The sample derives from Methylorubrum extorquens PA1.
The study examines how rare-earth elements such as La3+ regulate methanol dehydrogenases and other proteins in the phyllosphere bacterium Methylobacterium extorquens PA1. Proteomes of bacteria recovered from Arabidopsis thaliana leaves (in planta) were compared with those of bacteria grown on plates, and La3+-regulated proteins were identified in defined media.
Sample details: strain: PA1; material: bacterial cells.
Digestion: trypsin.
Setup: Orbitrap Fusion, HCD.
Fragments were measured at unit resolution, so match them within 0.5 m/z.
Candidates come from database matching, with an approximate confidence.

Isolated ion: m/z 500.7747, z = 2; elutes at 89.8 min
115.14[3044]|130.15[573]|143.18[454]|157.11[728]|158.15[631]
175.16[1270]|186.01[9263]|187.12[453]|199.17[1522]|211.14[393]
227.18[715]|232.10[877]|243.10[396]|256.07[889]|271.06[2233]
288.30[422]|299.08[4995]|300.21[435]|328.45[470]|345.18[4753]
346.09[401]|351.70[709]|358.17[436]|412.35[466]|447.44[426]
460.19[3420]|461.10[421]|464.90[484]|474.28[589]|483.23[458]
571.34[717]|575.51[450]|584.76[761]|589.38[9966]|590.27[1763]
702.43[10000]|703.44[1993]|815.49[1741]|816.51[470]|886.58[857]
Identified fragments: 175.16 = y1 +R, 232.10 = y2 +G, 345.18 = y3 +L, 460.19 = y4 +D, 589.38 = y5 +E, 702.43 = y6 +L, 351.70 = y6^2+, 815.49 = y7 +L, 886.58 = y8 +A, 115.14 = b1 +(+43.01)-A, 186.01 = b2 +A, 299.08 = b3 +L, 412.35 = b4 +L, 157.11 = y1-18, 571.34 = y5-18, 271.06 = a3, 461.10 = y4 isotope, 590.27 = y5 isotope, 703.44 = y6 isotope, 816.51 = y7 isotope
Candidate peptides:
  (+43.01)-AALLEDLGR 90%
Elemental formula: C42H73N13O15
Bonds covered: 8 of 8
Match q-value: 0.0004